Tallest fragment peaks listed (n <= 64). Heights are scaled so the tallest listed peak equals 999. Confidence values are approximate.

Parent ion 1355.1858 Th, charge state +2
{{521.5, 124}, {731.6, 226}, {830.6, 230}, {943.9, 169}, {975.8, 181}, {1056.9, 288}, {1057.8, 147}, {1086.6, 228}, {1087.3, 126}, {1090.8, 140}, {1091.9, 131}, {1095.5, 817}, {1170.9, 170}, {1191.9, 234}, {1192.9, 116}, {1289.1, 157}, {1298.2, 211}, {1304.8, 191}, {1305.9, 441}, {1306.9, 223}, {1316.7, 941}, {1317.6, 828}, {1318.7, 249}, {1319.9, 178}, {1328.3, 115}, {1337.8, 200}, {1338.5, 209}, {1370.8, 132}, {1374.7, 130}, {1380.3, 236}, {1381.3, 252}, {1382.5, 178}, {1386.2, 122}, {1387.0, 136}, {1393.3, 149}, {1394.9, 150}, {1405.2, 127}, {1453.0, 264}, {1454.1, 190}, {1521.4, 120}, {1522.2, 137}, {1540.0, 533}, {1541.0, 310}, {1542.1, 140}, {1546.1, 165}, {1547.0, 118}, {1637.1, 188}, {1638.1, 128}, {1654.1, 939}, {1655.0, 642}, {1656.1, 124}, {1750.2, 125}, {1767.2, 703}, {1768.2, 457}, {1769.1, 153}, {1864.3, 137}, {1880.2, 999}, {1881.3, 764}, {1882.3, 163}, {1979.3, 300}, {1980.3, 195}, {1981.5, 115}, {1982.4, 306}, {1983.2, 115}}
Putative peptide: YGSNVPLVLLNSFNTDEDTEQILK (99%)
Intensity explained: 60% | Cleavages seen: 12 of 23 | Observed mass: 2708.357 Da | Residues whose order the peaks leave open: Y1-V5, P6-L7, D18-K24
Ions assigned:
{{521.5, 124} b5, {731.6, 226} b7 or y6, {830.6, 230} none, {943.9, 169} b9, {975.8, 181} y8, {1056.9, 288} b10, {1057.8, 147} b10+i, {1086.6, 228} y19-H2O^2, {1087.3, 126} none, {1090.8, 140} y9, {1091.9, 131} none, {1095.5, 817} y19^2, {1170.9, 170} b11, {1191.9, 234} y10, {1192.9, 116} y10+i, {1289.1, 157} none, {1298.2, 211} none, {1304.8, 191} none, {1305.9, 441} y11, {1306.9, 223} y11+i, {1316.7, 941} none, {1317.6, 828} none, {1318.7, 249} none, {1319.9, 178} none, {1328.3, 115} none, {1337.8, 200} none, {1338.5, 209} none, {1370.8, 132} none, {1374.7, 130} none, {1380.3, 236} none, {1381.3, 252} none, {1382.5, 178} none, {1386.2, 122} none, {1387.0, 136} b13-H2O, {1393.3, 149} none, {1394.9, 150} none, {1405.2, 127} none, {1453.0, 264} y12, {1454.1, 190} y12+i, {1521.4, 120} none, {1522.2, 137} none, {1540.0, 533} y13, {1541.0, 310} y13+i, {1542.1, 140} none, {1546.1, 165} none, {1547.0, 118} none, {1637.1, 188} y14-NH3, {1638.1, 128} y14-NH3+i, {1654.1, 939} y14, {1655.0, 642} y14+i, {1656.1, 124} none, {1750.2, 125} y15-NH3, {1767.2, 703} y15, {1768.2, 457} y15+i, {1769.1, 153} none, {1864.3, 137} b17, {1880.2, 999} y16, {1881.3, 764} y16+i, {1882.3, 163} none, {1979.3, 300} y17, {1980.3, 195} y17+i, {1981.5, 115} none, {1982.4, 306} none, {1983.2, 115} none}

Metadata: Species of origin: Selaginella moellendorffii. Experimental condition: run type: fraction series; material: green tissue; extract: native protein extract, size exclusion chromatography; fraction: SEC fraction 20. Enzymatic digestion was performed using trypsin. Instrument for these spectra: Orbitrap Fusion Lumos. Fragment masses are of low resolution, good to about 0.5 m/z.